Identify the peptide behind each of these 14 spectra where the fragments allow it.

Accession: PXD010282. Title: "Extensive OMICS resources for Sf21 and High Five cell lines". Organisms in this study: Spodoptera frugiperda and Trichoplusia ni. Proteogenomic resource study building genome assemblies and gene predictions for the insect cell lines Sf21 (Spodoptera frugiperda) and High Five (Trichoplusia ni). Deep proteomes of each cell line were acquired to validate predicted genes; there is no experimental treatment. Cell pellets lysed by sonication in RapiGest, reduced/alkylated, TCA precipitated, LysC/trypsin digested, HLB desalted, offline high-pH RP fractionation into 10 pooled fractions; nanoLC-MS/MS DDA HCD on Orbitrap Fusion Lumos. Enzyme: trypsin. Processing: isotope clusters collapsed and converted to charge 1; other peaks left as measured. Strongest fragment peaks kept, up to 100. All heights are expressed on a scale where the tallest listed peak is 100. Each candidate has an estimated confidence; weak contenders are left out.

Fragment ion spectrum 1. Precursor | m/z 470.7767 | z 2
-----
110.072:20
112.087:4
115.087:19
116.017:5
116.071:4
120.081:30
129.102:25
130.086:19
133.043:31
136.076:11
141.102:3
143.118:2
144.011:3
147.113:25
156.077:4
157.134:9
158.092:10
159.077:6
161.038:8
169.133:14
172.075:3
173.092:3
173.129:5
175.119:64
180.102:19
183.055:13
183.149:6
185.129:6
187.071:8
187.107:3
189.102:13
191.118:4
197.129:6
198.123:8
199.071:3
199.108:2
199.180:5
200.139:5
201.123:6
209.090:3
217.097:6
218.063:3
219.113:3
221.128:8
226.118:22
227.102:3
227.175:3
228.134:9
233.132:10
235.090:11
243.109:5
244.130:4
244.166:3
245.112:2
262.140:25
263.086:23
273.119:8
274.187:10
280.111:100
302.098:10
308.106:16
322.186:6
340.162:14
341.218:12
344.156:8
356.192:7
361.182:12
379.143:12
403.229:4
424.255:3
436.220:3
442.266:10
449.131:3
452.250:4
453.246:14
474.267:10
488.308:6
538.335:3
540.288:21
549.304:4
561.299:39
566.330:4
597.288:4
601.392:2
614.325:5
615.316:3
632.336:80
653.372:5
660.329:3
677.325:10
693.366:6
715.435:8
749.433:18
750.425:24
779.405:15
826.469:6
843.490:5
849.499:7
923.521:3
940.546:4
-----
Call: PQNLLIDK [0.99]
Monoisotopic mass: 939.5389 Da; Matched intensity: 18%; Measured neutral mass: 939.539 Da
Assignments:
129.102,y1-H2O
130.086,y1-NH3
147.113,y1
198.123,a2
209.090,b2-NH3
226.118,b2
244.130,y2-H2O
245.112,y2-NH3
262.140,y2
340.162,b3
436.220,b4-NH3
453.246,b4
488.308,y4
538.335,a5
549.304,b5-NH3
566.330,b5
601.392,y5
715.435,y6
826.469,y7-NH3
843.490,y7
940.546,parent

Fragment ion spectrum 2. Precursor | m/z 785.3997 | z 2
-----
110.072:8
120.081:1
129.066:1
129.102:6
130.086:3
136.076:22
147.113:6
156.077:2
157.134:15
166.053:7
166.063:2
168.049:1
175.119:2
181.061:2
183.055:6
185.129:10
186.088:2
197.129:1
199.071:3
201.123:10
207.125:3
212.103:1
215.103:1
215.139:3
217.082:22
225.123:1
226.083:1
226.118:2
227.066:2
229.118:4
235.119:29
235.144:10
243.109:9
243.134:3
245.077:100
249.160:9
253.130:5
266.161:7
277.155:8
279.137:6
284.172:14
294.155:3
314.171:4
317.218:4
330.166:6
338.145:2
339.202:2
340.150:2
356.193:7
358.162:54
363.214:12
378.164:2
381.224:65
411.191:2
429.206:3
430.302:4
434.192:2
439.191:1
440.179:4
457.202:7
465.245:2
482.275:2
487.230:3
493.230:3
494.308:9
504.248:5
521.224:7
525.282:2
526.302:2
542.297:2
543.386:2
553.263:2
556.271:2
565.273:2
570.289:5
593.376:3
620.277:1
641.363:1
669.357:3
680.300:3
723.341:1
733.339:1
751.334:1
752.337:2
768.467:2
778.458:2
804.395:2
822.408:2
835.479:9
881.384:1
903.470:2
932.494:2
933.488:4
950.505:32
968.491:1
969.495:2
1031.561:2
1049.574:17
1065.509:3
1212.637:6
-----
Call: DELYVN(deam)GGQVLPHK [0.99]
Monoisotopic mass: 1568.7835 Da; Matched intensity: 70%; Measured neutral mass: 1568.785 Da
Assignments:
110.072,H immonium
129.102,y1-H2O
130.086,y1-NH3
136.076,Y immonium
147.113,y1
186.088,int GQ
207.125,int PH-CO
215.103,int VN(deam)
215.139,int EL-CO
217.082,a2
225.123,int EL-H2O
227.066,b2-H2O
235.119,int PH
243.109,int GGQ
243.134,int EL
245.077,b2
249.160,int LY-CO
266.161,y2-H2O
277.155,int LY
284.172,y2
330.166,a3
340.150,b3-H2O
358.162,b3
363.214,y3-H2O
378.164,int YVN(deam)
381.224,y3
493.230,a4
494.308,y4
521.224,b4
593.376,y5
778.458,y7
835.479,y8
950.505,y9
1049.574,y10
1212.637,y11

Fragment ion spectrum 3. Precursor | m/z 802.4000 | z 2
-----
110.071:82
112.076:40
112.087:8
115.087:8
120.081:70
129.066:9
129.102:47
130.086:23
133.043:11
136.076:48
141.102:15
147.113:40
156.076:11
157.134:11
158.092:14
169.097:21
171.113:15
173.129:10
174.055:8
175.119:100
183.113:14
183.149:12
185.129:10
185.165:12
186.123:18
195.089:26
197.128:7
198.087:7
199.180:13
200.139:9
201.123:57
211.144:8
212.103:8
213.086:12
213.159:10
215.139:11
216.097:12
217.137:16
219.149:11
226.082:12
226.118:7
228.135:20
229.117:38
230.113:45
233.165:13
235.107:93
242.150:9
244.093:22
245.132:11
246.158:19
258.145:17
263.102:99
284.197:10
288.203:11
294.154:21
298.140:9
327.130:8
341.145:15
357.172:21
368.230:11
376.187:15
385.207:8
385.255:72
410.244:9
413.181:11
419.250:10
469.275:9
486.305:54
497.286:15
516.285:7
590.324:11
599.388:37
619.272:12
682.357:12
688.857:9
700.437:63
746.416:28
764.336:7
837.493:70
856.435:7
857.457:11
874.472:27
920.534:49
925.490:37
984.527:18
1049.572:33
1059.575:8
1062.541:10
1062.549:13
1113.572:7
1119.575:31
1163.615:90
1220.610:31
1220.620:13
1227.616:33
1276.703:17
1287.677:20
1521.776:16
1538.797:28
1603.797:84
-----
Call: DFINEM(ox)HTITPLR isolated at M+1 [0.99]
Monoisotopic mass: 1601.7872 Da; Matched intensity: 45%; Measured neutral mass: 1602.785 Da (M+1 peak)
Assignments:
110.071,H immonium
112.087,R-NH3 immonium
120.081,F immonium
158.092,y1-NH3
175.119,y1
235.107,a2
263.102,b2
288.203,y2
368.230,y3-NH3
376.187,b3
385.255,y3
410.244,y7-H2O 2+
419.250,y7 2+
469.275,y4-NH3
486.305,y4
599.388,y5
619.272,b5
700.437,y6
837.493,y7
920.534,y8-CH4SO
984.527,y8
1049.572,y9-CH4SO
1113.572,y9
1163.615,y10-CH4SO
1227.616,y10
1276.703,y11-CH4SO

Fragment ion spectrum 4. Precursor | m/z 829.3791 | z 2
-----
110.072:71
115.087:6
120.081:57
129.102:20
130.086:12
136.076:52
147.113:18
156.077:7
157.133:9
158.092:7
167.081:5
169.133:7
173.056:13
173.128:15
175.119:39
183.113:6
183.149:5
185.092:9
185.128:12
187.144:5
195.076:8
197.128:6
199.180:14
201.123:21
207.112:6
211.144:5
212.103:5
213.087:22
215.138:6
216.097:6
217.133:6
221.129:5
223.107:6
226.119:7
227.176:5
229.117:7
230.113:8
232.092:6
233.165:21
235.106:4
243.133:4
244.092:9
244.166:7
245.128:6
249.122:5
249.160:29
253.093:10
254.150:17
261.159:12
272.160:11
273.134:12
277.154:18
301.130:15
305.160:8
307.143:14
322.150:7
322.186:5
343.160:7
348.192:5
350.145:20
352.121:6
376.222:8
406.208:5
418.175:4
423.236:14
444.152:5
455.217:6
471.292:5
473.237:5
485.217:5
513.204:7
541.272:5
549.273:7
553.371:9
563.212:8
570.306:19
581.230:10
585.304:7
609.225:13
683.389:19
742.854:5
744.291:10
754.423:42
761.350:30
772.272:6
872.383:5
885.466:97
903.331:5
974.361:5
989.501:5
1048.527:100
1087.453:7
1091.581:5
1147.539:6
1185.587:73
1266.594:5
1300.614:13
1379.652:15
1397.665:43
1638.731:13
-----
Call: DGSPDHYMALFTFR isolated at M+1 [0.99]
Monoisotopic mass: 1655.7402 Da; Matched intensity: 63%; Measured neutral mass: 1656.744 Da (M+1 peak)
Assignments:
110.072,H immonium
120.081,F immonium
136.076,Y immonium
157.133,int AL-CO
158.092,y1-NH3
167.081,int SP-H2O
173.056,b2
175.119,y1
185.092,int SP
185.128,int AL
213.087,int PD
221.129,int FT-CO
232.092,a3
233.165,int LF-CO
249.122,int FT
253.093,int DH
261.159,int LF
273.134,int HY-CO
301.130,int HY
305.160,y2-NH3
322.186,y2
350.145,int PDH
406.208,y3-NH3
423.236,y3
570.306,y4
581.230,a6
609.225,b6
683.389,y5
742.854,y12 2+
754.423,y6
885.466,y7
903.331,b8
974.361,b9
1048.527,y8
1087.453,b10
1185.587,y9
1300.614,y10
1379.652,y11-H2O
1397.665,y11

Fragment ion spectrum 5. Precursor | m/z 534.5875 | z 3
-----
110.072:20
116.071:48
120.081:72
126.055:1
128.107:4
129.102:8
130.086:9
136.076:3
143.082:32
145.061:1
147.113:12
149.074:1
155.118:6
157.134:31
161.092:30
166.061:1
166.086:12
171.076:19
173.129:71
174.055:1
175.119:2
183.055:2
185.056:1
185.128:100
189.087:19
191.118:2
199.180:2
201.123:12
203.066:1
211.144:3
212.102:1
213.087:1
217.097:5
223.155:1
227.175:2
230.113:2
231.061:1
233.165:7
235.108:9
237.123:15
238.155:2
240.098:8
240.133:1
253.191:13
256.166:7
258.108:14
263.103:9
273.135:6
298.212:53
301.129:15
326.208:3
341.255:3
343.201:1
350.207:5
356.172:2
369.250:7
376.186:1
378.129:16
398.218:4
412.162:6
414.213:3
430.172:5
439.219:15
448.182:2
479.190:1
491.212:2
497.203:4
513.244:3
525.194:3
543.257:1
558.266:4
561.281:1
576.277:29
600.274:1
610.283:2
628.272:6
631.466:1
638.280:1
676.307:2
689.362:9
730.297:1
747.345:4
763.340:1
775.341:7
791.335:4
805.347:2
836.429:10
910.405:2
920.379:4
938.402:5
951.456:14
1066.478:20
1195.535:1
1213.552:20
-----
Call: STSIFDDFIHYEK [0.99]
Monoisotopic mass: 1600.7409 Da; Matched intensity: 40%; Measured neutral mass: 1600.741 Da
Assignments:
110.072,H immonium
120.081,F immonium
129.102,y1-H2O
130.086,y1-NH3
136.076,Y immonium
147.113,y1
161.092,a2
171.076,b2-H2O
189.087,b2
258.108,b3-H2O
376.186,int IFD
378.129,int FDD
398.218,int FIH
412.162,int HYE-H2O
414.213,int IHY
430.172,int HYE
439.219,y3
491.212,int IFDD
513.244,int DFIH
525.194,int FDDF
543.257,int IHYE
558.266,y4-H2O
561.281,int FIHY
576.277,y4
689.362,y5
836.429,y6
951.456,y7
1066.478,y8
1195.535,y9-H2O
1213.552,y9

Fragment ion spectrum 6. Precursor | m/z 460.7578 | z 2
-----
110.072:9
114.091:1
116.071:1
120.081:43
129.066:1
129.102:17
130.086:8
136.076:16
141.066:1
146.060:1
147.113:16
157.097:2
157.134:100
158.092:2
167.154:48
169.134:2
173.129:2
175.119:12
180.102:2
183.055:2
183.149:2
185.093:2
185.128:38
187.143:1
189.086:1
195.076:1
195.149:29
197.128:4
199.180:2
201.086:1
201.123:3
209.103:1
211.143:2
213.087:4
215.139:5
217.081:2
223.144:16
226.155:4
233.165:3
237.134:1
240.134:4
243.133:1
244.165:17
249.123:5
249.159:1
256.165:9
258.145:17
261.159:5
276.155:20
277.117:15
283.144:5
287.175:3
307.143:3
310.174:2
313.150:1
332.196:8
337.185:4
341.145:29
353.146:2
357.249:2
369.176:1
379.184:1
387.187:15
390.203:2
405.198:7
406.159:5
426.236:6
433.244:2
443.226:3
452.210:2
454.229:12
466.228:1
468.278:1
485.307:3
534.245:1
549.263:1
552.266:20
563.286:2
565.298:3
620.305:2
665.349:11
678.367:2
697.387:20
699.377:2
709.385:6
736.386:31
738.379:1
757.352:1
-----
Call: IAAIFEEK [0.70] / AIALFEEK [0.20]
The fragments do not clearly separate these candidates.
Measured neutral mass: 919.501 Da
Assignments, assuming the first:
120.081,F immonium
129.102,y1-H2O
130.086,y1-NH3
147.113,y1
157.134,a2
185.128,b2
233.165,int IF-CO
249.123,int FE-CO
256.165,b3
258.145,y2-H2O
261.159,int IF
276.155,y2
277.117,int FE
332.196,int AIF
387.187,y3-H2O
390.203,int IFE
405.198,y3
406.159,int FEE
552.266,y4
665.349,y5
736.386,y6

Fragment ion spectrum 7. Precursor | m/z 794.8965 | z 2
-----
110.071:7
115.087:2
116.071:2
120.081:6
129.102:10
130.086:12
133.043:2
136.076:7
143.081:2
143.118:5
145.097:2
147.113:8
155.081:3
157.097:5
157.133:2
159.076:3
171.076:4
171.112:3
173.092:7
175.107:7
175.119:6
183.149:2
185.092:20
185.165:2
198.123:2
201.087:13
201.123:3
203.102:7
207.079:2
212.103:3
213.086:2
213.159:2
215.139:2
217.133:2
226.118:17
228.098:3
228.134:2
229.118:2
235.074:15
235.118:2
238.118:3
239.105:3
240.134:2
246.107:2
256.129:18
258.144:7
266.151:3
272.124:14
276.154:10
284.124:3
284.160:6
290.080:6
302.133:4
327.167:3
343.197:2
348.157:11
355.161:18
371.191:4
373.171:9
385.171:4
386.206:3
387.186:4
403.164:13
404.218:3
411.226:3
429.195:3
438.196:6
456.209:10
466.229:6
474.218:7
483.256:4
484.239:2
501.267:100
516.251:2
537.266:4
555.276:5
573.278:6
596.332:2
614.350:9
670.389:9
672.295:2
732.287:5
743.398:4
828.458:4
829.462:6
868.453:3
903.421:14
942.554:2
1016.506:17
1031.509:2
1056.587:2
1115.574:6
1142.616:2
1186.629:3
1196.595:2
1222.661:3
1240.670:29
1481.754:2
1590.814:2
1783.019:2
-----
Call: TTAEAVIC(cam)EIPQEK [0.99]
Monoisotopic mass: 1587.7814 Da; Matched intensity: 65%; Measured neutral mass: 1587.778 Da
Assignments:
129.102,y1-H2O
130.086,y1-NH3
133.043,C(cam) immonium
143.118,int AV-CO
145.097,int TA-CO
147.113,y1
155.081,int TA-H2O
171.112,int AV
173.092,int TA
175.107,a2
185.092,b2-H2O
185.165,int VI-CO
198.123,int PQ-CO
201.087,int AE
203.102,b2
213.159,int VI
226.118,int PQ
256.129,b3-H2O
258.144,y2-H2O
272.124,int AEA
276.154,y2
284.124,int TAE-H2O
290.080,int C(cam)E
302.133,int TAE
355.161,int PQE
371.191,int AEAV
373.171,int TAEA
385.171,b4-H2O
386.206,y3-H2O
387.186,y3-NH3
403.164,int IC(cam)E
404.218,y3
456.209,b5-H2O
474.218,b5
483.256,y4-H2O
484.239,y4-NH3
501.267,y4
516.251,int IC(cam)EI
555.276,b6-H2O
596.332,y5-H2O
614.350,y5
743.398,y6
903.421,y7
1016.506,y8
1115.574,y9

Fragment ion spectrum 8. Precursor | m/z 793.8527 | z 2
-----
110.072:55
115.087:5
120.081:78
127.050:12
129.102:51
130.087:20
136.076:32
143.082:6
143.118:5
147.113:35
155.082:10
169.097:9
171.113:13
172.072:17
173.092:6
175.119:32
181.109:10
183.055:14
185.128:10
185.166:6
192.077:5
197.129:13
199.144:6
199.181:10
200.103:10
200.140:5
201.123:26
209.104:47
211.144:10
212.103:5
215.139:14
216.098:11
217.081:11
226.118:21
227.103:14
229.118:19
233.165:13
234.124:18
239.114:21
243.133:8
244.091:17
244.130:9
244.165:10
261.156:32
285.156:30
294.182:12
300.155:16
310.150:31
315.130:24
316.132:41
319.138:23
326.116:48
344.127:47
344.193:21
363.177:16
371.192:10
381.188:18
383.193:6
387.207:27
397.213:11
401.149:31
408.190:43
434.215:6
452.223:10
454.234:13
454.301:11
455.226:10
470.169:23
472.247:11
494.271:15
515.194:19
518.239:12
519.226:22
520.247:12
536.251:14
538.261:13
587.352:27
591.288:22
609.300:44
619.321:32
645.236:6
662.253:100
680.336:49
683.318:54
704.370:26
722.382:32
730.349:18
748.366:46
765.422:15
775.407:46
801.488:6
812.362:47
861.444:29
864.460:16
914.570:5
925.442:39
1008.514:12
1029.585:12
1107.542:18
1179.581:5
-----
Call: C(pyrocam)SIGNFLEFQM(ox)NK [0.70]
Measured neutral mass: 1585.691 Da
Assignments:
120.081,F immonium
129.102,y1-H2O
130.087,y1-NH3
147.113,y1
244.130,y2-NH3
261.156,y2
285.156,int IGN
316.132,a3
319.138,int GNF
326.116,b3-H2O
344.127,b3
344.193,y3-CH4SO
401.149,b4
408.190,y3
515.194,b5
518.239,y4-H2O
519.226,y4-NH3
536.251,y4
619.321,y5-CH4SO
645.236,b6-NH3
683.318,y5
748.366,y6-CH4SO
812.362,y6
861.444,y7-CH4SO
925.442,y7
1008.514,y8-CH4SO
1179.581,y10-CH4SO

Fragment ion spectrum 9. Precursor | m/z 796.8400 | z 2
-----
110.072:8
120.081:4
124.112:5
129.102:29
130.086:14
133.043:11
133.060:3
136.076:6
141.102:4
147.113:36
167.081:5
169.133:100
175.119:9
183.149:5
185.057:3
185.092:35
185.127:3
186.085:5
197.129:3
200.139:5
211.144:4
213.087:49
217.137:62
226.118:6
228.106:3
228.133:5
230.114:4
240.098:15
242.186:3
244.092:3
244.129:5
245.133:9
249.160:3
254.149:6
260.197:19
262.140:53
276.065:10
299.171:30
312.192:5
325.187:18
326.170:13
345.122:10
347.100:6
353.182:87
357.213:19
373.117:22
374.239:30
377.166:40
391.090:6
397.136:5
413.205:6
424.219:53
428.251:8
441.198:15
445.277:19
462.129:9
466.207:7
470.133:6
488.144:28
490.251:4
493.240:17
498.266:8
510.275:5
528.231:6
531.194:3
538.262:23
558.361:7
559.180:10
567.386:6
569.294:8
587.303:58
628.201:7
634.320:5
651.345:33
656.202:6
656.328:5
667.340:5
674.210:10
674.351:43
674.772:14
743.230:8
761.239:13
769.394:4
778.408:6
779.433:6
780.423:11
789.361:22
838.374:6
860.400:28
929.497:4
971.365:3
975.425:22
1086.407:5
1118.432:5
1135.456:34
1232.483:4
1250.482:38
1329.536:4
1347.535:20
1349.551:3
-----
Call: LMPDC(cam)DADSPIDDK isolated at M+1 [0.90]
Monoisotopic mass: 1590.6542 Da; Matched intensity: 42%; Measured neutral mass: 1591.665 Da (M+1 peak)
Assignments:
129.102,y1-H2O
130.086,y1-NH3
133.043,C(cam) immonium
147.113,y1
217.137,a2
244.129,y2-H2O
245.133,b2
262.140,y2
326.170,int PID
347.100,int C(cam)DA
373.117,int PDC(cam)
377.166,y3
391.090,int DC(cam)D
413.205,int DSPI
441.198,int PIDD
462.129,int DC(cam)DA
488.144,int PDC(cam)D
490.251,y4
559.180,int PDC(cam)DA
569.294,y5-H2O
587.303,y5
656.328,y6-H2O
674.210,int PDC(cam)DAD
789.361,y7
860.400,y8
975.425,y9
1118.432,y10-NH3
1135.456,y10
1232.483,y11-H2O
1250.482,y11
1329.536,y12-H2O
1347.535,y12

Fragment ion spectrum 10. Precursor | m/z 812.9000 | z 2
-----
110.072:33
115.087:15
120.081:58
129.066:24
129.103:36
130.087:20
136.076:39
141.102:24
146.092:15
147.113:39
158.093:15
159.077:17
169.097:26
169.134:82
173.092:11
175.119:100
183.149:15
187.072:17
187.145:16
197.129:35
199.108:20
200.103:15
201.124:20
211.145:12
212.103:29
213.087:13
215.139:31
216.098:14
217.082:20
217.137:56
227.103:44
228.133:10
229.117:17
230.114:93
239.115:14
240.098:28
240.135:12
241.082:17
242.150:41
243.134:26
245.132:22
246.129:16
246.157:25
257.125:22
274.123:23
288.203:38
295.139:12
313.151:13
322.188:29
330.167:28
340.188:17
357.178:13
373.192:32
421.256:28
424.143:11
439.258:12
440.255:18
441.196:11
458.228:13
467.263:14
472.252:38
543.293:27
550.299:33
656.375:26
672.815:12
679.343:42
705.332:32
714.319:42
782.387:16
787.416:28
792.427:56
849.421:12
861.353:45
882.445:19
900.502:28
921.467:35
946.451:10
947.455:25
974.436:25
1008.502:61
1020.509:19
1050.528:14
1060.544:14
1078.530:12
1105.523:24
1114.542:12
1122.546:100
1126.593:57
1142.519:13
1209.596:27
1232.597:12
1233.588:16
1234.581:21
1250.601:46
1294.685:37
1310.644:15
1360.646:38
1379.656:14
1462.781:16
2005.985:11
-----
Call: LMQQNSELEEVFR isolated at M+2 [0.99]
Monoisotopic mass: 1621.7770 Da; Matched intensity: 32%; Measured neutral mass: 1623.785 Da (M+2 peak)
Assignments:
120.081,F immonium
158.093,y1-NH3
175.119,y1
217.137,a2
245.132,b2
322.188,y2
330.167,int SEL
373.192,b3
421.256,y3
550.299,y4
679.343,y5
792.427,y6
921.467,y7
1008.502,y8
1105.523,y9-NH3
1122.546,y9
1232.597,y10-H2O
1233.588,y10-NH3
1234.581,y10-NH3 isotope
1250.601,y10
1360.646,y11-H2O

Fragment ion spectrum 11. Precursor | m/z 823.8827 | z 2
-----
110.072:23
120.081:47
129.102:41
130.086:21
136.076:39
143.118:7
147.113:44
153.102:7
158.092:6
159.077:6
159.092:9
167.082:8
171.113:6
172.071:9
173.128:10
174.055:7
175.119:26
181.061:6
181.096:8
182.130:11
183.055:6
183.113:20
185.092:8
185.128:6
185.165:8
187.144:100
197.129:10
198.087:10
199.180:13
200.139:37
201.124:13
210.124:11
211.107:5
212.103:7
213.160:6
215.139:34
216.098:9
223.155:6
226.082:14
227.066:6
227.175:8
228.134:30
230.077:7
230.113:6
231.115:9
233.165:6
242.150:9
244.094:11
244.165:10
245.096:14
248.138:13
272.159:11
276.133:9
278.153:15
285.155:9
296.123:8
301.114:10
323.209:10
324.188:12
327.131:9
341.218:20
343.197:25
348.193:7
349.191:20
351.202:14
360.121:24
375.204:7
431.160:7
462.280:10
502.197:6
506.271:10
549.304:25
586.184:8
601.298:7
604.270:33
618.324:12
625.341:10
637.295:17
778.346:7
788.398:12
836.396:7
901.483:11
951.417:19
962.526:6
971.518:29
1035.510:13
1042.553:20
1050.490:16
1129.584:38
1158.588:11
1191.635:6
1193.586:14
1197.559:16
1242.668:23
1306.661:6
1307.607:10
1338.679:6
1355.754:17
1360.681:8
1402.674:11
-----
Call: QDPM(ox)DAALYYLAMK isolated at M+1 [0.95]
Monoisotopic mass: 1644.7528 Da; Matched intensity: 21%; Measured neutral mass: 1645.751 Da (M+1 peak)
Assignments:
129.102,y1-H2O
130.086,y1-NH3
136.076,Y immonium
147.113,y1
216.098,a2
226.082,b2-H2O
227.066,b2-NH3
244.094,b2
278.153,y2
349.191,y3
462.280,y4
586.184,b5-NH3
625.341,y5
788.398,y6
901.483,y7
1158.588,y10
1338.679,y12-CH4SO
1402.674,y12

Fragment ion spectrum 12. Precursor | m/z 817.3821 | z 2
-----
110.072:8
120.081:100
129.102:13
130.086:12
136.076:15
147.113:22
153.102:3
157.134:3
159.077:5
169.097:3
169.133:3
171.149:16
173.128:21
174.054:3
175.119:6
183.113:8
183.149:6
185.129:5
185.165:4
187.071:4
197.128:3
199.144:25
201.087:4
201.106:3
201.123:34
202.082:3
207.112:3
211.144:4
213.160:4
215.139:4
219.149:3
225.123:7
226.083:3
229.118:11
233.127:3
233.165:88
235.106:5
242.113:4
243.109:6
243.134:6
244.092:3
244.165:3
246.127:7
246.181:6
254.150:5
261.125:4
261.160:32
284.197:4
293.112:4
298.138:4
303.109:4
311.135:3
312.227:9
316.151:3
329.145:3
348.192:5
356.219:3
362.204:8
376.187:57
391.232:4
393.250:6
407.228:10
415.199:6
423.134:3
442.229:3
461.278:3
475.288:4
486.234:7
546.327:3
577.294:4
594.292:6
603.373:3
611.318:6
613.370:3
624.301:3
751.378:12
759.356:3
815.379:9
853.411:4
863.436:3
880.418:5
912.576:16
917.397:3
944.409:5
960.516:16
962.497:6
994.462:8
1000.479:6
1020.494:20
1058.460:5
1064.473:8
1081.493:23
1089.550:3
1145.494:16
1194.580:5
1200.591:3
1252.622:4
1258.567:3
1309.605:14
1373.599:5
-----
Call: FIDISNEGM(ox)W(diox)FVK [0.90]
Monoisotopic mass: 1632.7494 Da; Matched intensity: 60%; Measured neutral mass: 1632.750 Da
Assignments:
120.081,F immonium
129.102,y1-H2O
130.086,y1-NH3
147.113,y1
159.077,int EG-CO
173.128,int IS-CO
183.113,int IS-H2O
187.071,int EG
201.123,int IS
202.082,int SN
226.083,int NE-H2O
229.118,int ID
233.165,a2
244.092,int NE
246.181,y2
261.160,b2
298.138,int DIS-H2O
316.151,int DIS
348.192,a3
376.187,b3
393.250,y3
423.134,int GM(ox)W(diox)
594.292,y4-NH3
611.318,y4
751.378,y6-CH4SO
815.379,y6
880.418,y7-CH4SO
994.462,y8-CH4SO
1058.460,y8
1081.493,y9-CH4SO
1145.494,y9
1194.580,y10-CH4SO
1258.567,y10
1309.605,y11-CH4SO
1373.599,y11

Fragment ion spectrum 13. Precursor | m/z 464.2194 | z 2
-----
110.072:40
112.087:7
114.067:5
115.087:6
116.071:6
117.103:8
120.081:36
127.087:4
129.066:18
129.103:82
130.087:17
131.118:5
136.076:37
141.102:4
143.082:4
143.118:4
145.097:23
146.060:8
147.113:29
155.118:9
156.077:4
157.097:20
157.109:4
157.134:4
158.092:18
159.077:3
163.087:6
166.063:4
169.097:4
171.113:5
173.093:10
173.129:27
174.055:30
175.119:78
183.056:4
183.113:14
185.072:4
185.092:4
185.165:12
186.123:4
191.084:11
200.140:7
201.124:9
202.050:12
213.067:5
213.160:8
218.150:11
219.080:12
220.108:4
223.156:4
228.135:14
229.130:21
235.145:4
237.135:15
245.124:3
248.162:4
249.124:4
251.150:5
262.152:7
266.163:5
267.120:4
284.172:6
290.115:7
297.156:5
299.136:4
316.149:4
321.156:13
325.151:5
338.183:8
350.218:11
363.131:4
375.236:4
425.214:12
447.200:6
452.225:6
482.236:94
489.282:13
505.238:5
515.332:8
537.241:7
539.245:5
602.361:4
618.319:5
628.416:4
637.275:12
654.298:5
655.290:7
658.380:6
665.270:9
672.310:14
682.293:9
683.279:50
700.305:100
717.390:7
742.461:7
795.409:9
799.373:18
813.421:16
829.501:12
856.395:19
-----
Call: AGVW(diox)GSYR [0.90]
Monoisotopic mass: 926.4246 Da; Matched intensity: 39%; Measured neutral mass: 926.424 Da
Assignments:
112.087,R-NH3 immonium
129.066,b2
136.076,Y immonium
157.109,y1-H2O
158.092,y1-NH3
175.119,y1
200.140,a3
228.135,b3
321.156,y2-NH3
338.183,y2
363.131,int W(diox)GS
425.214,y3
482.236,y4
682.293,y5-H2O
683.279,y5-NH3
700.305,y5
799.373,y6
856.395,y7

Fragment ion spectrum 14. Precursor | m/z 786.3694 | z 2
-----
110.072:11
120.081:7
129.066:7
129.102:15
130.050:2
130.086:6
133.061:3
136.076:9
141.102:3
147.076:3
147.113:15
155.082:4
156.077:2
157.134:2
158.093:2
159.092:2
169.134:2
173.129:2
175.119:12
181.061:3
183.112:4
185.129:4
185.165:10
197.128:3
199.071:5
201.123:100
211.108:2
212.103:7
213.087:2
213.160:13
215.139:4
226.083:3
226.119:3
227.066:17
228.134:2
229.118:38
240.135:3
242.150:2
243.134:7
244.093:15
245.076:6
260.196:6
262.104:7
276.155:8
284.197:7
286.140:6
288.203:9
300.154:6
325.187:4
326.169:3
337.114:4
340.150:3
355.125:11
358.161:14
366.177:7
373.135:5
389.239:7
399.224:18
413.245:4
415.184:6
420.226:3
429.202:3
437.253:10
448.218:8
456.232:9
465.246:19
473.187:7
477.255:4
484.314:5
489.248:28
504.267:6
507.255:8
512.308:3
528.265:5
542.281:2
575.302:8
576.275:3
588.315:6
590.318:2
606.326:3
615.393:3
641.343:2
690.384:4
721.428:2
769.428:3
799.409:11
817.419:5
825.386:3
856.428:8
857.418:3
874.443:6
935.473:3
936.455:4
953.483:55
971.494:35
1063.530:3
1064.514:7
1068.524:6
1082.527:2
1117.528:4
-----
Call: DIEDQPGPNVW(ox)GTK [0.70]
Measured neutral mass: 1570.724 Da
Assignments:
129.102,y1-H2O
130.086,y1-NH3
147.113,y1
155.082,int PG
159.092,W immonium
201.123,a2
211.108,b2-H2O
212.103,int PN
215.139,int IE-CO
226.119,int QP
227.066,int ED-H2O
229.118,b2
243.134,int IE
244.093,int DQ
245.076,int ED
340.150,b3-H2O
355.125,int EDQ-H2O
358.161,b3
366.177,int PGPN
373.135,int EDQ
465.246,int PGPNV
473.187,b4
489.248,y4-H2O
507.255,y4
588.315,y5-H2O
606.326,y5
799.409,y7-H2O
817.419,y7
856.428,y8-H2O
857.418,y8-NH3
874.443,y8
953.483,y9-H2O
971.494,y9
1082.527,y10-NH3